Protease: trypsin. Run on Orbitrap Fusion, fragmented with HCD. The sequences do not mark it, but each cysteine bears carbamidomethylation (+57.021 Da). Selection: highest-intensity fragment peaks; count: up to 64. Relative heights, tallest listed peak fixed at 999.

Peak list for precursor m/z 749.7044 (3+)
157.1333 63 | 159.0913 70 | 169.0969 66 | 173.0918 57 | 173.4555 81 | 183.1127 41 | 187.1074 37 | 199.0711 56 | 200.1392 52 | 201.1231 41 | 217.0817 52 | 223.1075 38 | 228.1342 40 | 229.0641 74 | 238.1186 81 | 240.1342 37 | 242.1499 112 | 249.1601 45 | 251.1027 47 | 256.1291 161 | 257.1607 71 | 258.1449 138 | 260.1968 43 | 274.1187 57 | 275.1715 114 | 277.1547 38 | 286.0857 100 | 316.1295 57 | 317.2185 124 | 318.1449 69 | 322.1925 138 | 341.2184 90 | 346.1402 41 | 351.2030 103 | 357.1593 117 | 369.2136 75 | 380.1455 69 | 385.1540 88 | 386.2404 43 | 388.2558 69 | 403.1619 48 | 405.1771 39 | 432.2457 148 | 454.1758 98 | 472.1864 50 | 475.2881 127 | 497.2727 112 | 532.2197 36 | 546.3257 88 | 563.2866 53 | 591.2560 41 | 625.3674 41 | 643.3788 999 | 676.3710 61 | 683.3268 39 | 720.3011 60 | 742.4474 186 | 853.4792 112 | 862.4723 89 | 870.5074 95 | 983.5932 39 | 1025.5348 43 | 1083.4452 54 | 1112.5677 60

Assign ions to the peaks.
275.1715: y2 +QK
388.2558: y3 +I
475.2881: y4 +S
546.3257: y5 +A
643.3788: y6 +P
322.1925: y6^2
742.4474: y7 +V
870.5074: y8 +Q
983.5932: y9 +L
173.0918: b2 +AT
257.1607: y2-H2O
258.1449: y2-NH3
625.3674: y6-H2O
853.4792: y8-NH3
318.1449: b3-H2O
405.1771: b4-H2O
591.2560: b5-H2O
720.3011: b6-H2O
1083.4452: b9-H2O
169.0969: internal PA
183.1127: internal SI-H2O
199.0711: internal SE-H2O
200.1392: internal QV-CO
201.1231: internal SI
217.0817: internal SE
223.1075: internal YS-CO
228.1342: internal QV
238.1186: internal PAS-H2O
242.1499: internal LQ
249.1601: internal YL-CO
251.1027: internal YS
256.1291: internal PAS
274.1187: internal SW
277.1547: internal YL
316.1295: internal WE
341.2184: internal LQV
369.2136: internal PASI
380.1455: internal SEY
385.1540: internal SWE-H2O
403.1619: internal SWE
497.2727: internal PASIQ
159.0913: imm W

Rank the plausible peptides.
ATYSWEFSEYLQVPASIQK (99%)

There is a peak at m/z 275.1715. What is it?
The peak at m/z 275.1715 belongs to y2, i.e. the last 2 residues (QK), charge 1+.

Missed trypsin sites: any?
No missed sites.

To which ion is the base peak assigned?
The signal at m/z 643.3788 is annotated y6: the last 6 residues (PASIQK), charge 1+.

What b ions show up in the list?
b2.